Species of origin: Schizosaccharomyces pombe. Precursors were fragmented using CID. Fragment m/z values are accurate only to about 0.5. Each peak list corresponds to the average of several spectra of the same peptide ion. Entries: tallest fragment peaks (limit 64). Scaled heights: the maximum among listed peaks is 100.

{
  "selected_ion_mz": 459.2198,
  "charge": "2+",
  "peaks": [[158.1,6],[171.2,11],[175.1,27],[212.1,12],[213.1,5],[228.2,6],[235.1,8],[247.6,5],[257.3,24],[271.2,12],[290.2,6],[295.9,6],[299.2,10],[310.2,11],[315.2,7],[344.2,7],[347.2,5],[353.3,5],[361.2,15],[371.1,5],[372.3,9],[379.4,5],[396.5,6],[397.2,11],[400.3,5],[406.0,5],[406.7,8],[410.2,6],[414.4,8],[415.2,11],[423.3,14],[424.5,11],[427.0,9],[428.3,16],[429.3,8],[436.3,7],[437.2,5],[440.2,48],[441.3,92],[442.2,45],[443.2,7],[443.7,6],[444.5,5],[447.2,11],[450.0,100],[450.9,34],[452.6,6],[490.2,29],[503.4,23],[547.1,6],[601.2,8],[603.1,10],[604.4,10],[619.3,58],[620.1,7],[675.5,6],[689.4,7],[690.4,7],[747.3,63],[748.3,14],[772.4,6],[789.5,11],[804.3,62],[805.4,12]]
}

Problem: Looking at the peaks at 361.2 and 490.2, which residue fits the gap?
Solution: The gap is 129.0, which matches glutamate (E), residue mass 129.0.

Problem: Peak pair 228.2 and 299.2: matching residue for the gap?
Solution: The residue mass of alanine (A) is 71.0, which matches the gap of 71.0.

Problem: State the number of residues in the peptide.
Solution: Peptide length = 9 residues.

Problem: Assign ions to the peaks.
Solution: y1 at 175.1, y2 at 290.2, y3 at 361.2, y4 at 490.2, y5 at 619.3, y5(2+) at 310.2, y7 at 747.3, y8 at 804.3, b2 at 171.2, b3 at 228.2, b4 at 299.2, b5 at 428.3, y1-NH3 at 158.1, y3-NH3 at 344.2, y5-H2O at 601.2, b5-H2O at 410.2, a4 at 271.2, parent-H2O(2+) at 450.0, y7 13C at 748.3, y8 13C at 805.4

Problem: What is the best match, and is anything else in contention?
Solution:
#1 IGGAEEADR (confidence 0.99)

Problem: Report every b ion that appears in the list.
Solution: b2, b3, b4 and b5.

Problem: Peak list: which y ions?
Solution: y1, y2, y3, y4, y5, y7 and y8.

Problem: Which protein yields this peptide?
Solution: Actin-interacting protein 3 homolog (fat1, O13735), residues 1210 to 1218.

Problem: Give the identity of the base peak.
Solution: m/z 450.0: parent-H2O(2+), the whole peptide after loss of water.